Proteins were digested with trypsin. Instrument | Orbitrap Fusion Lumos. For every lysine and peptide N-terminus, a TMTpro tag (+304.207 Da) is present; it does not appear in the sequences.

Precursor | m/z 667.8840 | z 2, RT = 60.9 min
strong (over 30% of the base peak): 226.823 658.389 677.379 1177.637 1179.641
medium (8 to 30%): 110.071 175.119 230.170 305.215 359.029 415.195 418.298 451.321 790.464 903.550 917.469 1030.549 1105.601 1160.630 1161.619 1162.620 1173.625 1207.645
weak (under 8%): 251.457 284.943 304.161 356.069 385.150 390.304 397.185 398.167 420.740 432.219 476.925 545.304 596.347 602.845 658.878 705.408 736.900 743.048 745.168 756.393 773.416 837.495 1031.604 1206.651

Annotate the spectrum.
175.119: y(1), 304.161: y(2), 305.215: whole tag, 390.304: a(1), 415.195: y(3)-NH3, 418.298: b(1), 432.219: y(3), 545.304: y(4), 658.389: y(5), 658.878: parent-H2O 2+, 677.379: b(4), 756.393: y(6)-NH3, 773.416: y(6), 790.464: b(5), 903.550: b(6), 917.469: y(8), 1031.604: b(7)

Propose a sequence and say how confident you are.
1) LGSDLIQER (high)

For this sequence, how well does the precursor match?
The expected m/z is 667.8836, making the error +0.6 ppm.

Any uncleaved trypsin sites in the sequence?
The peptide contains none.

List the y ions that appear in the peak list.
y1, y2, y3, y4, y5, y6 and y8.

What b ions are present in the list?
b1, b4, b5, b6 and b7.